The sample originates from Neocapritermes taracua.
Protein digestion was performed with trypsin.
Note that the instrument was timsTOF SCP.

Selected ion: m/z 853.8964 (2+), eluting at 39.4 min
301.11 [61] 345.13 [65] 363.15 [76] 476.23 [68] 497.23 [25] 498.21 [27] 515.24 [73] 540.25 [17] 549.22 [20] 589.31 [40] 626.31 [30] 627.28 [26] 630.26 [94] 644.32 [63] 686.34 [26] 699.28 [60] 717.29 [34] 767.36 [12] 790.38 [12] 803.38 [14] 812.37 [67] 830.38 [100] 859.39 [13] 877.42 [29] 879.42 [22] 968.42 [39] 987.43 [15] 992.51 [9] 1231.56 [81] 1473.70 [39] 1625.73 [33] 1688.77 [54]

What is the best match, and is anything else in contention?
- NGETLDSISSNLLETN (confidence 0.99)

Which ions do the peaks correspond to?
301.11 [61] [b3] 345.13 [65] [y3-H2O] 363.15 [76] [y3] 476.23 [68] [y4] 497.23 [25] [b5-H2O] 498.21 [27] [b5-NH3] 515.24 [73] [b5] 540.25 [17] [n/a] 549.22 [20] [n/a] 589.31 [40] [y5] 626.31 [30] [n/a] 627.28 [26] [n/a] 630.26 [94] [b6] 644.32 [63] [n/a] 686.34 [26] [y6-NH3] 699.28 [60] [b7-H2O] 717.29 [34] [b7] 767.36 [12] [n/a] 790.38 [12] [y7] 803.38 [14] [n/a] 812.37 [67] [b8-H2O] 830.38 [100] [b8] 859.39 [13] [n/a] 877.42 [29] [y8] 879.42 [22] [n/a] 968.42 [39] [n/a] 987.43 [15] [b10-NH3] 992.51 [9] [n/a] 1231.56 [81] [b12] 1473.70 [39] [b14] 1625.73 [33] [n/a] 1688.77 [54] [n/a]

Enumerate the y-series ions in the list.
y3, y4, y5, y7 and y8.

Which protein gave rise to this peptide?
Laccase BP76 (A0A0S3AND7), residues 562 to 577.

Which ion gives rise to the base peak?
m/z 830.38 is identified as b8, representing the first 8 residues (NGETLDSI), charge 1+.